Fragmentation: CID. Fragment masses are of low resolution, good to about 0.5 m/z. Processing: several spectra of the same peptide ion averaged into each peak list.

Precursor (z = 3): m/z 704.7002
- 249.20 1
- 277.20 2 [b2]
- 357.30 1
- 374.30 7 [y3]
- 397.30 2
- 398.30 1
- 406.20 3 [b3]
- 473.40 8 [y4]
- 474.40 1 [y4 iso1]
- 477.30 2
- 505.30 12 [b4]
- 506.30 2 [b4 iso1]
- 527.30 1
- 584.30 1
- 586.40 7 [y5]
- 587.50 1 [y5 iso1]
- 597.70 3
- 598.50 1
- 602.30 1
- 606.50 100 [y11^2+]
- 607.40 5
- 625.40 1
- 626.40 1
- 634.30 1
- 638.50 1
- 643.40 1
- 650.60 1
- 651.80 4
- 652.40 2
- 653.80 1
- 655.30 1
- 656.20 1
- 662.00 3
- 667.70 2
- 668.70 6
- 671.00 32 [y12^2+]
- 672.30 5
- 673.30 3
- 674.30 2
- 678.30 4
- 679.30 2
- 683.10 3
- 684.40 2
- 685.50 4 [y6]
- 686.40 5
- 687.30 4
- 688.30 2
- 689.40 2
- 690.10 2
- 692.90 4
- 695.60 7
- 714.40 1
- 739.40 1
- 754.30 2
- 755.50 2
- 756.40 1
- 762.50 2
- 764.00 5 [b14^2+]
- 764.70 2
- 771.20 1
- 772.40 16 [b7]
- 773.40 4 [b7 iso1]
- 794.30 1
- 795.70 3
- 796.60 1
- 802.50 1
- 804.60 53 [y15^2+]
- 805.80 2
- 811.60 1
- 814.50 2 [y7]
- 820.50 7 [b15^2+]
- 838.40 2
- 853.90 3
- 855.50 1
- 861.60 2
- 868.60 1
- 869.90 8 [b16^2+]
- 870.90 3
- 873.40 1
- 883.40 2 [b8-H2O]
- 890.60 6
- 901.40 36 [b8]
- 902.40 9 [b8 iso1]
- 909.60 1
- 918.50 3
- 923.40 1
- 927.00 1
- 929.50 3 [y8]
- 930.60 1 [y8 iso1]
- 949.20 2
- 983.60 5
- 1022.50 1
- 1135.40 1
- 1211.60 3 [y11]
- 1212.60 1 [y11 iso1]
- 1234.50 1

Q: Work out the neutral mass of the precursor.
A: It is 2111.079 Da, since (m/z − 1.00728) × 3 gives that value.

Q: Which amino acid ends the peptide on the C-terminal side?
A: The residue is lysine (K).

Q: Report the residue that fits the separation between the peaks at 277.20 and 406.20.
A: A residue mass of 129.04, that of glutamate (E), matches the observed gap of 129.00.

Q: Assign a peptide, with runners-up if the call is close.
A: FEEVPVAEPGQDEVLVNIK
ID confidence: 99%

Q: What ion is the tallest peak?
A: m/z 606.50 represents y11^2+, namely the last 11 residues (PGQDEVLVNIK), charge 2+.